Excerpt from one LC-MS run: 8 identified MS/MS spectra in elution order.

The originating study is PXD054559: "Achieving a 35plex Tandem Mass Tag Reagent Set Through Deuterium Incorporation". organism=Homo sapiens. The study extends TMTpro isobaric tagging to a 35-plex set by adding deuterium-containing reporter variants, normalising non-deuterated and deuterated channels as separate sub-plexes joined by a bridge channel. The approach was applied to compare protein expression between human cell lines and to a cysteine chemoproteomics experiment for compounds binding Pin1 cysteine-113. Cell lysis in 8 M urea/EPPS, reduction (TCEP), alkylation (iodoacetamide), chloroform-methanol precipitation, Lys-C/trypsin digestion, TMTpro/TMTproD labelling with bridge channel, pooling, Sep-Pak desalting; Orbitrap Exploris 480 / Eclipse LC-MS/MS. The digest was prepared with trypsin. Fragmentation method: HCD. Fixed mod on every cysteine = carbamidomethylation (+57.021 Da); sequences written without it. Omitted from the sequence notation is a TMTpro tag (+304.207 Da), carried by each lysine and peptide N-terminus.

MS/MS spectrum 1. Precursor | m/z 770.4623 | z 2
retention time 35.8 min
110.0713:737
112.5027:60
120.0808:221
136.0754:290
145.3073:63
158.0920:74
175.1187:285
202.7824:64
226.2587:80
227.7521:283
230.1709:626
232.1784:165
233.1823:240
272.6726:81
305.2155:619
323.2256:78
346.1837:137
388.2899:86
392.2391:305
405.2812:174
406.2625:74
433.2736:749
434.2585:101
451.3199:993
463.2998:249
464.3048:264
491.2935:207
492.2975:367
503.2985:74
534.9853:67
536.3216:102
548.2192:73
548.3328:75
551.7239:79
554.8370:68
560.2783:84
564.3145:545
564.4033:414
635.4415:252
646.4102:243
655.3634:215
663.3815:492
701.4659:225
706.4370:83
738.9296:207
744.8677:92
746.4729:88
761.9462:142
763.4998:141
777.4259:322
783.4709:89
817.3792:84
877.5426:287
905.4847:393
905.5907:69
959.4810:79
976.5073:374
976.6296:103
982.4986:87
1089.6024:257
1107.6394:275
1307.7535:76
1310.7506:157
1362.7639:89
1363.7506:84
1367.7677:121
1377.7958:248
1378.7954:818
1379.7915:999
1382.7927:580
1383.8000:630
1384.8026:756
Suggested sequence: QLCAQALK
Conf.: 95%
Ions assigned: 451.3199 (y1) | 564.4033 (y2) | 635.4415 (y3) | 763.4998 (y4) | 433.2736 (b1) | 777.4259 (b4) | 905.4847 (b5) | 1089.6024 (b7) | 746.4729 (y4-17) | 405.2812 (a1) | 761.9462 (p-17^2) | 305.2155 (cleaved tag)

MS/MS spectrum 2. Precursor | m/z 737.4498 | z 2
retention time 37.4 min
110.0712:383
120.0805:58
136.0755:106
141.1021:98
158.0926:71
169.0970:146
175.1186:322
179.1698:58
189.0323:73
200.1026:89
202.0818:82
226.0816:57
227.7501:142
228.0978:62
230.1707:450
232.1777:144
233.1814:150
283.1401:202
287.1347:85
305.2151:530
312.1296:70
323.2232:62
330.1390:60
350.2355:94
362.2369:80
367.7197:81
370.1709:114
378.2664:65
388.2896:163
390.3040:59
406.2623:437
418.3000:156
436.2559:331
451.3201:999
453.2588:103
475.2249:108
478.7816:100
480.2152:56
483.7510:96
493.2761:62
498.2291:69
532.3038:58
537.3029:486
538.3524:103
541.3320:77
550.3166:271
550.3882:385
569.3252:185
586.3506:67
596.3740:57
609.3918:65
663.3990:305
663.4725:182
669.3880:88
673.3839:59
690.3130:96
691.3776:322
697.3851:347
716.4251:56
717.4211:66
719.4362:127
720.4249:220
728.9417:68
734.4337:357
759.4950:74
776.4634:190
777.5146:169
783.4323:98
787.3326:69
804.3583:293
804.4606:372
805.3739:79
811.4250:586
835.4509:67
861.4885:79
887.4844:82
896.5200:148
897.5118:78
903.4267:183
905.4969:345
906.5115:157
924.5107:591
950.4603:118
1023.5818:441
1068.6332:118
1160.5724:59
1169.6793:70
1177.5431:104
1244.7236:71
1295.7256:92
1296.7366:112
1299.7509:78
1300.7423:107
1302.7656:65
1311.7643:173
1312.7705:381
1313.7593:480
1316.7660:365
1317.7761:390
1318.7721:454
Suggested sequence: TYQNLVK
Conf.: 99%
Ions assigned: 451.3201 (y1) | 550.3882 (y2) | 663.4725 (y3) | 777.5146 (y4) | 1068.6332 (y6) | 406.2623 (b1) | 569.3252 (b2) | 697.3851 (b3) | 811.4250 (b4) | 924.5107 (b5) | 1023.5818 (b6) | 378.2664 (a1) | 541.3320 (a2) | 669.3880 (a3) | 783.4323 (a4) | 896.5200 (a5) | 728.9417 (p-17^2) | 136.0755 (imm Y) | 305.2151 (cleaved tag)

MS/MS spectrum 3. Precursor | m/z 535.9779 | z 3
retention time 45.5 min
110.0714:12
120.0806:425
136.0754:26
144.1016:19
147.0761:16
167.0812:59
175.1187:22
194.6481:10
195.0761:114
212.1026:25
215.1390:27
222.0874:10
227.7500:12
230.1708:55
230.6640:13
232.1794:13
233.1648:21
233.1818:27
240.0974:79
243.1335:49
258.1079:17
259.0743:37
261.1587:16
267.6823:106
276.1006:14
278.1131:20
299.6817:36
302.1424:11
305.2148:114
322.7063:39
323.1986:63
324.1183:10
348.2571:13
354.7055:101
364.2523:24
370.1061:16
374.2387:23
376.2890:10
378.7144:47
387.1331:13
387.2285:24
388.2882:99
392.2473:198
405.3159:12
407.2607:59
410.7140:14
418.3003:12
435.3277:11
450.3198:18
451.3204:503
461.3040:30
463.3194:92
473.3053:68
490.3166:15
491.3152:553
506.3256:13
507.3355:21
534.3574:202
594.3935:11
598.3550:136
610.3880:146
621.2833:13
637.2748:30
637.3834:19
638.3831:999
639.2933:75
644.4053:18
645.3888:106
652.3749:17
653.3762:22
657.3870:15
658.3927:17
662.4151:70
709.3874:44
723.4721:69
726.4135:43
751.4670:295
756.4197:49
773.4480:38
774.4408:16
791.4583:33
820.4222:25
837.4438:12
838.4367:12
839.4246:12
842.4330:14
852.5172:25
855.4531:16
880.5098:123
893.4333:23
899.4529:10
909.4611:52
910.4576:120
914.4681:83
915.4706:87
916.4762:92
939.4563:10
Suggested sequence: SVFLEQM(+15.99)K
Conf.: 99%
Ions assigned: 451.3204 (y1) | 598.3550 (y2) | 299.6817 (y2^2) | 726.4135 (y3) | 855.4531 (y4) | 392.2473 (b1) | 491.3152 (b2) | 638.3831 (b3) | 751.4670 (b4) | 880.5098 (b5) | 534.3574 (y2-64) | 267.6823 (y2-64^2) | 662.4151 (y3-64) | 709.3874 (y3-17) | 791.4583 (y4-64) | 837.4438 (y4-18) | 838.4367 (y4-17) | 473.3053 (b2-18) | 364.2523 (a1) | 463.3194 (a2) | 610.3880 (a3) | 723.4721 (a4) | 852.5172 (a5) | 215.1390 (int LE-28) | 233.1648 (int FL-28) | 240.0974 (int EQ-18) | 243.1335 (int LE) | 258.1079 (int EQ) | 261.1587 (int FL) | 276.1006 (int QM(+15.99)) | 120.0806 (imm F) | 305.2148 (cleaved tag)

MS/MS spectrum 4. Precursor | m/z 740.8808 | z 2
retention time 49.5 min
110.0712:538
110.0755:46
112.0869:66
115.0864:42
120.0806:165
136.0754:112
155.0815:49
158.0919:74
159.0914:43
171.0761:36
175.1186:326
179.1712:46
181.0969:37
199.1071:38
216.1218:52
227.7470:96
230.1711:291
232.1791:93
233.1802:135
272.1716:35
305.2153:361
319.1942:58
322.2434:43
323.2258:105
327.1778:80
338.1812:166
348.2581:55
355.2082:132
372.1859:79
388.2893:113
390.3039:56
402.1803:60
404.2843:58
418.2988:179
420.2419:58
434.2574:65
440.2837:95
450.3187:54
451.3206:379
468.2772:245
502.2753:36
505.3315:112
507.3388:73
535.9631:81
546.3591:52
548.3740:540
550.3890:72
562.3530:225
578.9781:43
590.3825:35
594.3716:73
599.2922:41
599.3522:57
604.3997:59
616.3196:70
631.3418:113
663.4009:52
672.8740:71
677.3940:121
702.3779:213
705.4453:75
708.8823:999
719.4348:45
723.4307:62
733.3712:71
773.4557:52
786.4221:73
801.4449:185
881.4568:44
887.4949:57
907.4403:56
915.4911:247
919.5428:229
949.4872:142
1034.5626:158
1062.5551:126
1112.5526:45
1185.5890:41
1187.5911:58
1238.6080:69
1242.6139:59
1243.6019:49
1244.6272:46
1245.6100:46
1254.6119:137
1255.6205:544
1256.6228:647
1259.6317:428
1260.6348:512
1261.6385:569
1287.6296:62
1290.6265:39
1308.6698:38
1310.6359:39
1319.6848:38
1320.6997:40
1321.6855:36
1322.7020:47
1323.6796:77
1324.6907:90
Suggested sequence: YYAVNFPM(+15.99)R
Conf.: 90%
Ions assigned: 175.1186 (y1) | 468.2772 (b1) | 631.3418 (b2) | 702.3779 (b3) | 801.4449 (b4) | 915.4911 (b5) | 1062.5551 (b6) | 158.0919 (y1-17) | 355.2082 (y3-64) | 402.1803 (y3-17) | 502.2753 (y4-64) | 616.3196 (y5-64) | 786.4221 (y7-64) | 949.4872 (y8-64) | 440.2837 (a1) | 773.4557 (a4) | 887.4949 (a5) | 1034.5626 (a6) | 708.8823 (p-64^2) | 112.0869 (imm R-17) | 120.0806 (imm F) | 136.0754 (imm Y) | 305.2153 (cleaved tag)

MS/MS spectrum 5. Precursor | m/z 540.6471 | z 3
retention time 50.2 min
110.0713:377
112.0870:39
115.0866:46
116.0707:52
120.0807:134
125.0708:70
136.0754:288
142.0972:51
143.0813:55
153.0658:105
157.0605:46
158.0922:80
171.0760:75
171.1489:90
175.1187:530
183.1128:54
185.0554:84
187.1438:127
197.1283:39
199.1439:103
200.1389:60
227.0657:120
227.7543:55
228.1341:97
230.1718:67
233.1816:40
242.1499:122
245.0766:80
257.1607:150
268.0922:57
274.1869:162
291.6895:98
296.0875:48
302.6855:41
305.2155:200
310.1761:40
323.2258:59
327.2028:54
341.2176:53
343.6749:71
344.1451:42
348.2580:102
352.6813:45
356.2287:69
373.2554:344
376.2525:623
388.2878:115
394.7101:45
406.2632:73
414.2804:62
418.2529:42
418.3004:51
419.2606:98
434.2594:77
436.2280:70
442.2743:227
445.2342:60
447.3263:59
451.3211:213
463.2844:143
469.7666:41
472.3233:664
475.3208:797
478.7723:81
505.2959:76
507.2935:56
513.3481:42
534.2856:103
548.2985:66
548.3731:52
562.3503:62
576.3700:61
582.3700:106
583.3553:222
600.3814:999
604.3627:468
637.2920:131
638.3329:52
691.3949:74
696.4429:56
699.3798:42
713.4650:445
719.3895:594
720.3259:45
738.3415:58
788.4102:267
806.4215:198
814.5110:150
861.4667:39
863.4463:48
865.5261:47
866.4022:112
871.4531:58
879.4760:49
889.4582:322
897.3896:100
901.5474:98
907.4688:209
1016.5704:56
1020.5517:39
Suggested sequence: AVEDSTLQVVVR
Conf.: 99%
Ions assigned: 175.1187 (y1) | 274.1869 (y2) | 373.2554 (y3) | 472.3233 (y4) | 600.3814 (y5) | 713.4650 (y6) | 814.5110 (y7) | 901.5474 (y8) | 1016.5704 (y9) | 376.2525 (b1) | 475.3208 (b2) | 604.3627 (b3) | 719.3895 (b4) | 806.4215 (b5) | 907.4688 (b6) | 1020.5517 (b7) | 158.0922 (y1-17) | 257.1607 (y2-17) | 356.2287 (y3-17) | 583.3553 (y5-17) | 696.4429 (y6-17) | 442.2743 (y8-18^2) | 788.4102 (b5-18) | 889.4582 (b6-18) | 348.2580 (a1) | 447.3263 (a2) | 576.3700 (a3) | 691.3949 (a4) | 879.4760 (a6) | 171.1489 (int VV-28) | 199.1439 (int VV) | 200.1389 (int QV-28) | 227.0657 (int ED-18) | 228.1341 (int QV) | 242.1499 (int LQ) | 245.0766 (int ED) | 327.2028 (int QVV) | 341.2176 (int LQV) | 344.1451 (int VED) | 112.0870 (imm R-17) | 305.2155 (cleaved tag)

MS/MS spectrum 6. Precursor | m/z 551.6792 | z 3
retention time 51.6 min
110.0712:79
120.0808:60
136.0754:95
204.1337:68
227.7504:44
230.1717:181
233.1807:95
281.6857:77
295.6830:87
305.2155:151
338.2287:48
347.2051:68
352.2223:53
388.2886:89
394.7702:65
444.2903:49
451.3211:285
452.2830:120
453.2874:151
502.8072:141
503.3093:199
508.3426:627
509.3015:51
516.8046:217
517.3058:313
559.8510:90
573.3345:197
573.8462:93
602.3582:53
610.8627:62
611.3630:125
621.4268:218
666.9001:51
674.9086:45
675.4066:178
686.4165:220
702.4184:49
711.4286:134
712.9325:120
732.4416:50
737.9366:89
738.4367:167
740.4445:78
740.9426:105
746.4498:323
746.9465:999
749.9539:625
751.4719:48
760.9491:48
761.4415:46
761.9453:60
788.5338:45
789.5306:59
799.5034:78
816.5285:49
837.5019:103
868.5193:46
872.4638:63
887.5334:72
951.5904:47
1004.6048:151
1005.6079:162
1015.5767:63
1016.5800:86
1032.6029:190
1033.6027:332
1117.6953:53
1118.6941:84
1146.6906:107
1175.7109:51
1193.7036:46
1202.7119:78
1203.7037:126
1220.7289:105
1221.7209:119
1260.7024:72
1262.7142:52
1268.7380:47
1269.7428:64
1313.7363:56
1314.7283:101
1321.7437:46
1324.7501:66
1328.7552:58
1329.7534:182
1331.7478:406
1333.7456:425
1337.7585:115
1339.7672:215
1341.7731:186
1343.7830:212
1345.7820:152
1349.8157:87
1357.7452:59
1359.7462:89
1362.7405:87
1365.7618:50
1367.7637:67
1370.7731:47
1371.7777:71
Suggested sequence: REILSELGK
Conf.: 99%
Ions assigned: 451.3211 (y1) | 508.3426 (y2) | 621.4268 (y3) | 837.5019 (y5) | 295.6830 (b2^2) | 352.2223 (b3^2) | 816.5285 (b4) | 452.2830 (b5^2) | 1032.6029 (b6) | 516.8046 (b6^2) | 1202.7119 (b8) | 573.3345 (b2-17) | 686.4165 (b3-17) | 799.5034 (b4-17) | 1015.5767 (b6-17) | 788.5338 (a4) | 1004.6048 (a6) | 305.2155 (cleaved tag) | 1005.6079 (a6 isotope)

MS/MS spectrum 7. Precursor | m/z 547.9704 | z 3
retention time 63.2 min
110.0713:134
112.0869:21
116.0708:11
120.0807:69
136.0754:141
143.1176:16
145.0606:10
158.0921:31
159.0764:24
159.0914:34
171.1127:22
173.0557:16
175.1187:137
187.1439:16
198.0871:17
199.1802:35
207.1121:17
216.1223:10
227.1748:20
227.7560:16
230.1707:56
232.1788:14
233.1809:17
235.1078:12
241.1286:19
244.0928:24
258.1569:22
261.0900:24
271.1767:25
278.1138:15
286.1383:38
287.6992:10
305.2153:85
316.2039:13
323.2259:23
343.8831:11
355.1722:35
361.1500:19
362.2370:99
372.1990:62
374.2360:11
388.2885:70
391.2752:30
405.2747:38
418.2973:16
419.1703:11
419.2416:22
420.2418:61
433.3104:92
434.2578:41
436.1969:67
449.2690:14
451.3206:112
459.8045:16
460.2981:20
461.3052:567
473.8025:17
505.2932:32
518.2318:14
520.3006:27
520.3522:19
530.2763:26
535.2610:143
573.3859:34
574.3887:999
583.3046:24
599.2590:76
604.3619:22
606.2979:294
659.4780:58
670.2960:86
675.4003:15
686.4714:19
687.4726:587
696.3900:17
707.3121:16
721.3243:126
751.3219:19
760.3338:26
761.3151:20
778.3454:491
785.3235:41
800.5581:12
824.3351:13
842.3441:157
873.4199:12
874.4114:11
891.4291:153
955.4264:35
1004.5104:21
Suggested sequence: GVLLLGDAYNM(+15.99)R
Conf.: 99%
Ions assigned: 175.1187 (y1) | 436.1969 (y3) | 599.2590 (y4) | 670.2960 (y5) | 785.3235 (y6) | 842.3441 (y7) | 955.4264 (y8) | 362.2370 (b1) | 461.3052 (b2) | 574.3887 (b3) | 687.4726 (b4) | 800.5581 (b5) | 158.0921 (y1-17) | 258.1569 (y2-64) | 372.1990 (y3-64) | 419.1703 (y3-17) | 535.2610 (y4-64) | 606.2979 (y5-64) | 721.3243 (y6-64) | 778.3454 (y7-64) | 824.3351 (y7-18) | 891.4291 (y8-64) | 1004.5104 (y9-64) | 433.3104 (a2) | 659.4780 (a4) | 143.1176 (int LG-28) | 145.0606 (int GD-28) | 171.1127 (int LG) | 173.0557 (int GD) | 199.1802 (int LL-28) | 207.1121 (int AY-28) | 227.1748 (int LL) | 235.1078 (int AY) | 244.0928 (int GDA) | 278.1138 (int YN) | 286.1383 (int LGD) | 112.0869 (imm R-17) | 136.0754 (imm Y) | 305.2153 (cleaved tag)

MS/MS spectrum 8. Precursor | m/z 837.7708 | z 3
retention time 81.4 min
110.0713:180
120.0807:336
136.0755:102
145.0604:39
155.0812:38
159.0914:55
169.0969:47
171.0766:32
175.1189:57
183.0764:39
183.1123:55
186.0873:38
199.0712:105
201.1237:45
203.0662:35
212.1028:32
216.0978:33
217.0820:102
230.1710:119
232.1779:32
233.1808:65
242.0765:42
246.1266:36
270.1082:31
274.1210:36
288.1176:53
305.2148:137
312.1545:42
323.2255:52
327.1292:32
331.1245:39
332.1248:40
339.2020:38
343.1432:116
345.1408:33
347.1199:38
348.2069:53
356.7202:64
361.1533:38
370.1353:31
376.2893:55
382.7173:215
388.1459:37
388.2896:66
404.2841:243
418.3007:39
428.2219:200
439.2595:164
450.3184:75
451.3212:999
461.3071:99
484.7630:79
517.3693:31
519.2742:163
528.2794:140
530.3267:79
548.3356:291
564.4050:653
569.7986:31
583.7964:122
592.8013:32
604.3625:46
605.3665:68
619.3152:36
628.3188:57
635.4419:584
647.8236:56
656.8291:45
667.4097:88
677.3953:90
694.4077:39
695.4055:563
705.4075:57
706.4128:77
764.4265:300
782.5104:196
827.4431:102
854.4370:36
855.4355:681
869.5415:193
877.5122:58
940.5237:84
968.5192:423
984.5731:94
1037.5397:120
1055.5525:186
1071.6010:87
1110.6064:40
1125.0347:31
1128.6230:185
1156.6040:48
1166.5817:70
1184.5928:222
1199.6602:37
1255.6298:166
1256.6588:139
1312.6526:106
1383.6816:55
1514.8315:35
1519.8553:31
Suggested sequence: VGSFCLSEAGAGSDSFALK
Conf.: 99%
Ions assigned: 451.3212 (y1) | 564.4050 (y2) | 635.4419 (y3) | 782.5104 (y4) | 869.5415 (y5) | 984.5731 (y6) | 1071.6010 (y7) | 1128.6230 (y8) | 1199.6602 (y9) | 404.2841 (b1) | 461.3071 (b2) | 548.3356 (b3) | 695.4055 (b4) | 855.4355 (b5) | 968.5192 (b6) | 1055.5525 (b7) | 1184.5928 (b8) | 1255.6298 (b9) | 1312.6526 (b10) | 1383.6816 (b11) | 1110.6064 (y8-18) | 530.3267 (b3-18) | 677.3953 (b4-18) | 1037.5397 (b7-18) | 1166.5817 (b8-18) | 376.2893 (a1) | 667.4097 (a4) | 827.4431 (a5) | 940.5237 (a6) | 1156.6040 (a8) | 145.0604 (int GS) | 183.1123 (int LS-18) | 186.0873 (int GAG) | 199.0712 (int SE-18) | 201.1237 (int LS) | 203.0662 (int SD) | 216.0978 (int AGS) | 217.0820 (int SE) | 246.1266 (int CL-28) | 270.1082 (int SEA-18) | 274.1210 (int CL) | 288.1176 (int SEA) | 331.1245 (int AGSD) | 343.1432 (int CLS-18) | 345.1408 (int SEAG) | 347.1199 (int GSDS) | 361.1533 (int CLS) | 120.0807 (imm F) | 305.2148 (cleaved tag)